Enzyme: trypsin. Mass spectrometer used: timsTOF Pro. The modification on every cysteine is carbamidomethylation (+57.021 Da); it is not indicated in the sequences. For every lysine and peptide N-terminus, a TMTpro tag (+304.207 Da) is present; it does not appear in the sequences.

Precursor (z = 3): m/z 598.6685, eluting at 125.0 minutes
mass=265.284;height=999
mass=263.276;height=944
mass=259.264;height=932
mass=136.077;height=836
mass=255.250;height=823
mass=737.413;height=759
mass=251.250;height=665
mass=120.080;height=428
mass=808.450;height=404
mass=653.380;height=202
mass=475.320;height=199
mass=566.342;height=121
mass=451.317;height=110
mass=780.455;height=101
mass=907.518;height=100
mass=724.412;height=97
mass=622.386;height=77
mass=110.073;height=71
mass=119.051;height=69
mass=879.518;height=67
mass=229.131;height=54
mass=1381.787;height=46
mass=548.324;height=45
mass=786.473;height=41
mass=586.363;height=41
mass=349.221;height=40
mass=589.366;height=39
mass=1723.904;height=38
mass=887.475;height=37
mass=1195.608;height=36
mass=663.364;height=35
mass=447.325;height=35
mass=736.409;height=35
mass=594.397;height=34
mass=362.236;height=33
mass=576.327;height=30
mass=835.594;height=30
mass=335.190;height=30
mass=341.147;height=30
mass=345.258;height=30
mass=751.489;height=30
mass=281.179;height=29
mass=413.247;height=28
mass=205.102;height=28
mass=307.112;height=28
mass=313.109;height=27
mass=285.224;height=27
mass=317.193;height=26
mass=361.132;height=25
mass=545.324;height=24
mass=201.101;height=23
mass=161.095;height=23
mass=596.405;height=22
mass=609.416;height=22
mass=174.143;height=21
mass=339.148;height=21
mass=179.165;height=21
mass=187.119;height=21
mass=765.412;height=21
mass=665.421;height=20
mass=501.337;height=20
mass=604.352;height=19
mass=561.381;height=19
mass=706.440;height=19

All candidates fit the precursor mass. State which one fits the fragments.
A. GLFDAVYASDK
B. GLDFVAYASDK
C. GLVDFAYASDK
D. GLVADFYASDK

Answer: A (GLFDAVYASDK).

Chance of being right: 0.99
Ion assignments: 120.080 -> imm F, 136.077 -> imm Y, 362.236 -> b1, 447.325 -> a2, 451.317 -> y1, 475.320 -> b2, 566.342 -> y2, 594.397 -> a3, 622.386 -> b3, 653.380 -> y3, 724.412 -> y4, 737.413 -> b4, 780.455 -> a5, 808.450 -> b5, 879.518 -> a6, 887.475 -> y5, 907.518 -> b6